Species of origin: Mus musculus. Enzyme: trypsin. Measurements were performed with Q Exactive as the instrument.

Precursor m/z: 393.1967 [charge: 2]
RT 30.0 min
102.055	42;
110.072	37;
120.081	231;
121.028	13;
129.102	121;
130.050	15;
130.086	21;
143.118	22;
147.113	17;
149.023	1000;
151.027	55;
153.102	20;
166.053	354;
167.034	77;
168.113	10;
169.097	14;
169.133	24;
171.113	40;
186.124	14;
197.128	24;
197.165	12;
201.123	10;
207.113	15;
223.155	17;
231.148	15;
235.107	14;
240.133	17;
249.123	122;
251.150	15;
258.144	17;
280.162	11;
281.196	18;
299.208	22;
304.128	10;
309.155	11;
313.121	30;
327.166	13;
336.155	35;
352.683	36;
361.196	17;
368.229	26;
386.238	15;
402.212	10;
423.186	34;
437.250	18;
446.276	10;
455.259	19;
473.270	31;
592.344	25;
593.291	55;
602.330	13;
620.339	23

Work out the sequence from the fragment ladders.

The neutral mass of the precursor (m/z 393.1967, 2+) is 784.379 Da.

From the N-terminus, the b series, with one proton (1.007) as its origin:
b2 186.124: +185.117 = possibly G + K (order not shown)
b3 299.208: +113.084 = L/I
b4 386.238: +87.030 = S
b5 473.270: +87.032 = S
b6 620.339: +147.069 = F
(MH+ - H2O) less the final b ion: 147.04 = M(+15.99)

From these steps alone: <185.117>LSSFM[Oxidation]. Each L may be isoleucine.

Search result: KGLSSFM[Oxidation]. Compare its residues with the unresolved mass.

Gap 185.117 -> KG (185.116)
Calculated mass 784.379 Da; observed 784.379 Da.

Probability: 99%
Explained peaks:
102.06  y1-CH4SO
120.08  Imm-F
166.05  y1
168.11  b2-H2O
169.10  b2-NH3
186.12  b2
240.13  int. GLS-H2O
249.12  y2-CH4SO
258.14  int. GLS
281.20  b3-H2O
299.21  b3
313.12  y2
336.16  y3-CH4SO
361.20  prec-CH4SO++
368.23  b4-H2O
386.24  b4
423.19  y4-CH4SO
455.26  b5-H2O
473.27  b5
592.34  a6
593.29  y6-CH4SO
602.33  b6-H2O
620.34  b6